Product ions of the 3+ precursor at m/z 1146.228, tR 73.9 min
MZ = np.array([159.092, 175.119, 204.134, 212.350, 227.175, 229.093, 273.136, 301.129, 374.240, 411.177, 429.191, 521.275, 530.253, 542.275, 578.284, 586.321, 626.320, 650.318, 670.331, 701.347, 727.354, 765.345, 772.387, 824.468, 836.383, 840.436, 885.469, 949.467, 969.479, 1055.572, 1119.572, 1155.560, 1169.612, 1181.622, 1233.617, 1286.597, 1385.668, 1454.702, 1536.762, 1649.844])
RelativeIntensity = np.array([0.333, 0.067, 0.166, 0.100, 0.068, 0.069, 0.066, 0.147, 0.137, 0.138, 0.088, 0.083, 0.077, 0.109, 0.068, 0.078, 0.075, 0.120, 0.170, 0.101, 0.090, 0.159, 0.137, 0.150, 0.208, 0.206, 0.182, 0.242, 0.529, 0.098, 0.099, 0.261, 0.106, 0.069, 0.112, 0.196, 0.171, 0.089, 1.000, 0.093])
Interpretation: HYQLQGLEWMVSLYNNNLNGILADEM[Oxidation]GLGK
Conf.: confident, 99%
Explained intensity: 75%
Bonds covered: 19 of 29
Protein's organism: Homo sapiens
Order not fixed by the main ion series: H1-Y2, S12-L18, G20-I21, G27-L28, G29-K30
Assigned peaks: immonium W (159.092) | y2 (204.134) | IL internal (227.175) | NN internal (229.093) | a2 (273.136) | b2 (301.129) | y4 (374.240) | b3-H2O (411.177) | b3 (429.191) | y5 (521.275) | b4 (542.275) | b9++ (578.284) | y6-CH4SO (586.321) | y6 (650.318) | b5 (670.331) | y7-CH4SO (701.347) | b6 (727.354) | y7 (765.345) | y8-CH4SO (772.387) | y8 (836.383) | b7 (840.436) | y9-CH4SO (885.469) | y9 (949.467) | b8 (969.479) | y11-CH4SO (1055.572) | y11 (1119.572) | b9 (1155.560) | y12-CH4SO (1169.612) | y12 (1233.617) | b10 (1286.597) | b11 (1385.668) | b12-H2O (1454.702)

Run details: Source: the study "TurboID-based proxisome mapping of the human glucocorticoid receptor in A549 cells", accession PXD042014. The biological source of the sample is Homo sapiens. Recorded for this sample: strain: A549; material: cells; extract: streptavidin pull-down of biotinylated proteins. Cleavage enzyme: trypsin. Run on Q Exactive HF, fragmented with HCD.